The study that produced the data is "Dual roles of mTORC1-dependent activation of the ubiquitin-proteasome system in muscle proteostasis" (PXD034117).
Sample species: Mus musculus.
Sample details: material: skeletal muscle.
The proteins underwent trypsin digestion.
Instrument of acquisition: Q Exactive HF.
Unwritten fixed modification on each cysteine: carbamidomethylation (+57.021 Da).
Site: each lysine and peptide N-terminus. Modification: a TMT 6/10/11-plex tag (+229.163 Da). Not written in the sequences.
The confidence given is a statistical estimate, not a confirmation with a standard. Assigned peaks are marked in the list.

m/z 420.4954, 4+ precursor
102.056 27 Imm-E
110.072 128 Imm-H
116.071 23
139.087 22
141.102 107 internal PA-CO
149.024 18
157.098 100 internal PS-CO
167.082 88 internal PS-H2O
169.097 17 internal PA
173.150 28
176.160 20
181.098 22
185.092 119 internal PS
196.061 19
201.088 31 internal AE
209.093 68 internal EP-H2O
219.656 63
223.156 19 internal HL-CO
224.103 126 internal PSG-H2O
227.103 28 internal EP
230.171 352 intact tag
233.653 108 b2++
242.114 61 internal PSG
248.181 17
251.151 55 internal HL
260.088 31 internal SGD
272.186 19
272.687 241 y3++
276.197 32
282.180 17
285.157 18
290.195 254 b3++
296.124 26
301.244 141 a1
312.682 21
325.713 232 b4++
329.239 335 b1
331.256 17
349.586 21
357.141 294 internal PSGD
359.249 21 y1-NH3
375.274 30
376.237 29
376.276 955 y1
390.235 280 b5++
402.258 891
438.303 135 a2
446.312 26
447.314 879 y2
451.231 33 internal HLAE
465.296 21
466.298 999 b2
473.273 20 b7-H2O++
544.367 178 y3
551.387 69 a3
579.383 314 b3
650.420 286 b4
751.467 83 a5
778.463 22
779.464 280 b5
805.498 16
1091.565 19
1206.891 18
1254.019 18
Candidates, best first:
1) VHLAEPSGDPAK (confidence 0.99)
Formula: C69[13C]8H125N17[15N]2O22
Monoisotopic mass: 1677.9456 Da
Share of listed intensity explained: 83%
Protein match: 14 kDa phosphohistidine phosphatase (Phpt1, Q9DAK9)
Position in protein: 26-37
Precursor neutral mass: 1677.952 Da
Stretches of unproven order: P6-D9